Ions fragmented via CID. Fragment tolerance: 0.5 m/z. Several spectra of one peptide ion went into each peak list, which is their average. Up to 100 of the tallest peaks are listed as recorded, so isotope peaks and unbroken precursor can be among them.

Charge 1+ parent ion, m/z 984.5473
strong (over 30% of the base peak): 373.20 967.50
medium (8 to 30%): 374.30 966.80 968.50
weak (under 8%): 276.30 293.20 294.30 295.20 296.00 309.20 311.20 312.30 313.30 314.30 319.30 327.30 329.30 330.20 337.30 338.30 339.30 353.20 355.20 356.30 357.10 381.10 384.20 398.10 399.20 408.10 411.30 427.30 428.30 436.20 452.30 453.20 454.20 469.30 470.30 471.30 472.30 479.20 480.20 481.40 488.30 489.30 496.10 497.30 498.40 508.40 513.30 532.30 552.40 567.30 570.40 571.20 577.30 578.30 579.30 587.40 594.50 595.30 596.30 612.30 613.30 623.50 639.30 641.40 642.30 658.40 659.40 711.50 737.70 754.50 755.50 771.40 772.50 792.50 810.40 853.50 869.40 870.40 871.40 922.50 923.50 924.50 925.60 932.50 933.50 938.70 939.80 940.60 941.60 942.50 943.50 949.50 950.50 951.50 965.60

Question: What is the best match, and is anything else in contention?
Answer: NVLAVDPTR
Probability correct: 99%
Other contenders: none close

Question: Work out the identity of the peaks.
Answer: y3 = 373.20, y3 M+1 = 374.30, y8 = 870.40, y8 M+1 = 871.40, precursor-NH3 = 967.50

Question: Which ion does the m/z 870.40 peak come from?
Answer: The m/z 870.40 peak is y8, meaning the last 8 residues (VLAVDPTR), charge 1+.

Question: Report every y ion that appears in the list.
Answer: y3 and y8.